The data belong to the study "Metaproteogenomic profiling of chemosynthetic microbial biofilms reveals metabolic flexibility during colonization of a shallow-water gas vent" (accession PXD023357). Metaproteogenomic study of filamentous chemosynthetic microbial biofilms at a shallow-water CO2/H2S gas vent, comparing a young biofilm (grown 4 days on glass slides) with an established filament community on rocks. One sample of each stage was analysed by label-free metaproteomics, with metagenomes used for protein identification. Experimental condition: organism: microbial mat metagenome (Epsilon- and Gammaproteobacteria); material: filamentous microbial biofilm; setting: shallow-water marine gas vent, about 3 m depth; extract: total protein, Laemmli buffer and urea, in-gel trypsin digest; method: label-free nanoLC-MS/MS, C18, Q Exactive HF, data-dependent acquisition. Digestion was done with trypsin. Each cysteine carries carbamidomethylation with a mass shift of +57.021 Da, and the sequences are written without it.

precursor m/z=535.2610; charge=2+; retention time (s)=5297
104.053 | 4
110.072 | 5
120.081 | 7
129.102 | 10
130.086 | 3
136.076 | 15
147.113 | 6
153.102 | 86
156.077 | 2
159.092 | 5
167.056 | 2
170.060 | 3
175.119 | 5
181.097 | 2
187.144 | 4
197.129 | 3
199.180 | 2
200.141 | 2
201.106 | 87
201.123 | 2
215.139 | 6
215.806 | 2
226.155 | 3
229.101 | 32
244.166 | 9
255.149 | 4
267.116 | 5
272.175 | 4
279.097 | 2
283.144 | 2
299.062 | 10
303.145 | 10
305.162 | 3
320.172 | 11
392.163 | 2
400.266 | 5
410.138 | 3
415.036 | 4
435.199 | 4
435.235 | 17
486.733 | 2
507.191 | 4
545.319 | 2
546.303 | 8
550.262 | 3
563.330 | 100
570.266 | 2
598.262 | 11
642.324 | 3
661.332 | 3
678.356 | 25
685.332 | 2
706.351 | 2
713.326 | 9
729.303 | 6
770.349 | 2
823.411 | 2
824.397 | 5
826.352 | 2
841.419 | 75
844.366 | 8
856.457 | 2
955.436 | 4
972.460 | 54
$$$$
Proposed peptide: PMYDYRPK (prob. 99%)
Modifications: none
Share of listed intensity explained: 68%
Backbone bonds with an ion: 7 of 7
Neutral mass: 1068.507 Da
Order taken from the database: none
Fragment annotation:
| m/z | ion |
|---|---|
| 104.053 | immonium M |
| 129.102 | y1-H2O |
| 130.086 | y1-NH3 |
| 136.076 | immonium Y |
| 147.113 | y1 |
| 201.106 | a2 |
| 226.155 | y2-H2O |
| 229.101 | b2 |
| 244.166 | y2 |
| 279.097 | internal YD |
| 320.172 | internal YR |
| 392.163 | b3 |
| 400.266 | y3 |
| 410.138 | internal MYD |
| 435.199 | internal DYR |
| 486.733 | y7²⁺ |
| 507.191 | b4 |
| 545.319 | y4-H2O |
| 546.303 | y4-NH3 |
| 563.330 | y4 |
| 598.262 | internal YDYR |
| 661.332 | y5-NH3 |
| 678.356 | y5 |
| 823.411 | y6-H2O |
| 824.397 | y6-NH3 |
| 826.352 | b6 |
| 841.419 | y6 |
| 955.436 | y7-NH3 |
| 972.460 | y7 |